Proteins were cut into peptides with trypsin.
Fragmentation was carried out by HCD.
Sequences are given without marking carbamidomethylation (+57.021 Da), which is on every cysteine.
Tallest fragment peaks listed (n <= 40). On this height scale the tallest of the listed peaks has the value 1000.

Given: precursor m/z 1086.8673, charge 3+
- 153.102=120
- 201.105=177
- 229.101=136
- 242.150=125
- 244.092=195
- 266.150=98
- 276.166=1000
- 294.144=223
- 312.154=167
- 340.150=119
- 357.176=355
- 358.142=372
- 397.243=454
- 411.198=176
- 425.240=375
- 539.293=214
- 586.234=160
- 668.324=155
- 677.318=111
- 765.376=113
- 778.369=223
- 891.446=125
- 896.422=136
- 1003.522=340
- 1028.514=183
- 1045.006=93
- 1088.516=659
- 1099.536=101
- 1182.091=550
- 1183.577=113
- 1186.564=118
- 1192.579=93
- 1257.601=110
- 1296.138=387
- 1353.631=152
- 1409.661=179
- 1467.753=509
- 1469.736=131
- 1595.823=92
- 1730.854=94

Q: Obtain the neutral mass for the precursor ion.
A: 3257.580 Da [(m/z − 1.00728) × 3].

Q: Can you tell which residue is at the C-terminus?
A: Arginine [R].

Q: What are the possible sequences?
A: (-17.03)-QTVIQDPMPMEPQGQKPLASAHLTSAAGDTR
Reliability: 99%
Alternatives: nothing close

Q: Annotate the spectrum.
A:
276.166	y2
677.318	y7
778.369	y8
891.446	y9
1028.514	y10
1099.536	y11
1186.564	y12
1257.601	y13
1467.753	y15
1595.823	y16
1003.522	y20(2+)
1182.091	y23(2+)
1296.138	y25(2+)
1353.631	y26(2+)
312.154	b3
425.240	b4
668.324	b6
765.376	b7
896.422	b8
294.144	b3-H2O
397.243	a4
201.105	internal PM-CO
229.101	internal PM
242.150	internal IQ
244.092	internal QD
357.176	internal IQD
358.142	internal PME
411.198	internal PQGQ
539.293	internal PQGQK
586.234	internal PMPME

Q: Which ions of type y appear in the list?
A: y2, y7, y8, y9, y10, y11, y12, y13, y15, y16, y20, y23, y25 and y26.

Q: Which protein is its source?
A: Golgi-specific brefeldin A-resistance guanine nucleotide exchange factor 1 (GBF1, Q92538), residues 1720 to 1750.

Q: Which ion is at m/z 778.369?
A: The peak at m/z 778.369 comes from y8, that is, the last 8 residues (TSAAGDTR), charge 1+.